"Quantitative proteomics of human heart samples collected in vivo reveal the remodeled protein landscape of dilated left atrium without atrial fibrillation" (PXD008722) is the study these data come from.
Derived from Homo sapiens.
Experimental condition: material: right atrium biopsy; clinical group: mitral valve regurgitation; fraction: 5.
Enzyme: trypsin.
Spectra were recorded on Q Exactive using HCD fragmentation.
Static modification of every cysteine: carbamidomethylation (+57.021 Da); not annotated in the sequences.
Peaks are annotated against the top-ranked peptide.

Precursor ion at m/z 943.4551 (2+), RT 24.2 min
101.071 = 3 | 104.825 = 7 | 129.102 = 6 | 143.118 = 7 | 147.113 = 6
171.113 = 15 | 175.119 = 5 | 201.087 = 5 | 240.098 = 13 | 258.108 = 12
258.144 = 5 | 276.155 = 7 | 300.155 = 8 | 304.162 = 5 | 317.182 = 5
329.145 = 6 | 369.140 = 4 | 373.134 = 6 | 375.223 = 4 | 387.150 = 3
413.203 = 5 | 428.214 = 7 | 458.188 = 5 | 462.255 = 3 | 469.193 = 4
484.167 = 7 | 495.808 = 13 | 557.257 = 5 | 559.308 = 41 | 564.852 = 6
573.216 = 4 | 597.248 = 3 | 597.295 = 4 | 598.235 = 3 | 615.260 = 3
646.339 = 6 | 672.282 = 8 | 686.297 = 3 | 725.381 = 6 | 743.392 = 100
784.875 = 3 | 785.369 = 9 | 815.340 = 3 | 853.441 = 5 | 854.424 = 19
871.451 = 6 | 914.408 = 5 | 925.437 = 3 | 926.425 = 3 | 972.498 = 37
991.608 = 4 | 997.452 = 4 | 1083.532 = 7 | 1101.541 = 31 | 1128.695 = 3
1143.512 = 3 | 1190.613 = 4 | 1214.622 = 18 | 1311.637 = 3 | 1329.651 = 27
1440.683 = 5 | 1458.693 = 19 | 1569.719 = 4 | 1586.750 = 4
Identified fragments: 147.113 [y1+ +K]; 276.155 [y2+ +E]; 375.223 [y3+ +V]; 462.255 [y4+ +S]; 559.308 [y5+ +P]; 646.339 [y6+ +S]; 743.392 [y7+ +P]; 871.451 [y8+ +Q]; 972.498 [y9+ +T]; 1101.541 [y10+ +E]; 1214.622 [y11+ +L]; 1329.651 [y12+ +D]; 1458.693 [y13+ +E]; 1586.750 [y14+ +Q]; 171.113 [b2+ +VA]; 300.155 [b3+ +E]; 428.214 [b4+ +Q]; 557.257 [b5+ +E]; 672.282 [b6+ +D]; 785.369 [b7+ +L]; 914.408 [b8+ +E]; 1143.512 [b10+ +TQ]; 129.102 [y1-H2O+]; 258.144 [y2-H2O+]; 725.381 [y7-H2O+]; 853.441 [y8-H2O+]; 854.424 [y8-NH3+]; 1083.532 [y10-H2O+]; 1311.637 [y12-H2O+]; 1440.683 [y13-H2O+]; 1569.719 [y14-NH3+]; 784.875 [y14-H2O++]; 997.452 [b9-H2O+]; 143.118 [a2+]; 201.087 [AE internal]; 240.098 [EQ-H2O internal]; 258.108 [EQ internal]; 329.145 [AEQ internal]; 369.140 [EQE-H2O internal]; 373.134 [QED internal]; 387.150 [EQE internal]; 413.203 [PSVE internal]; 458.188 [AEQE internal]; 101.071 [imm Q]
Proposed sequence: VAEQEDLETQPSPSVEK 0.99
Modified residues: none
Formula: C79H128N20O33
Monoisotopic mass: 1884.8953 Da
Matched intensity: 85%
Cleavages seen: 15 of 16
Neutral mass: 1884.896 Da